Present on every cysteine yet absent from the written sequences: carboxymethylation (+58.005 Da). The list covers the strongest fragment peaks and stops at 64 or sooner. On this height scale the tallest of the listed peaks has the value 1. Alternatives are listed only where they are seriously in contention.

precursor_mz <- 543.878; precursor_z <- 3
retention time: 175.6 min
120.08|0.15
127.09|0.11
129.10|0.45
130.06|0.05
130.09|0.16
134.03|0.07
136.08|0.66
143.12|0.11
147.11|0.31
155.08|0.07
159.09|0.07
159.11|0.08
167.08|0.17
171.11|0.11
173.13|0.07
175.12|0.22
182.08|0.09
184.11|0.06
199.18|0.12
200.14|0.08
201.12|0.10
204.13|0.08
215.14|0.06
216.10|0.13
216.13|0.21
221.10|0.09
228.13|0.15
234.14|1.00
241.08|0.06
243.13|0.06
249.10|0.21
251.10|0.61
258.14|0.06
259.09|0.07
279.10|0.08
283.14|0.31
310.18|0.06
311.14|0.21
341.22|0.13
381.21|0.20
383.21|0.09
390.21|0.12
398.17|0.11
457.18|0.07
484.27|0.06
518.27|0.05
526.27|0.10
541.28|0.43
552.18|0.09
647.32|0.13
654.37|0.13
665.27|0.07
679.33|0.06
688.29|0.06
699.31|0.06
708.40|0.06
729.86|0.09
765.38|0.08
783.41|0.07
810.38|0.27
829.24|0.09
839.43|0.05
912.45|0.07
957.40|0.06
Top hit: KEEDWICCACQK
P(correct): 0.90
PTMs: only the fixed ones
Elemental formula: C66H100N16O26S3
Intensity explained: 12%
Backbone bonds with an ion: 4 of 11
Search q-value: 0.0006
Observed mass: 1628.612 Da
Order not shown by the fragments: K1-E2, E3-W5, C7-Q11
Fragment assignments: 147.11 -> y1 | 829.24 -> y6 | 258.14 -> b2 | 688.29 -> b5 | 129.10 -> y1-H2O | 130.09 -> y1-NH3 | 159.09 -> W immonium

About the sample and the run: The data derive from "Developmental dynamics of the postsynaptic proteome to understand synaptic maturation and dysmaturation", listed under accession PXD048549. Species listed for the study: Callithrix jacchus and Mus musculus. Experimental condition: health: normal; time: adult; extract: postsynaptic density fraction. Proteins were digested with trypsin. Spectra were acquired by HCD fragmentation; the instrument was Q Exactive HF-X.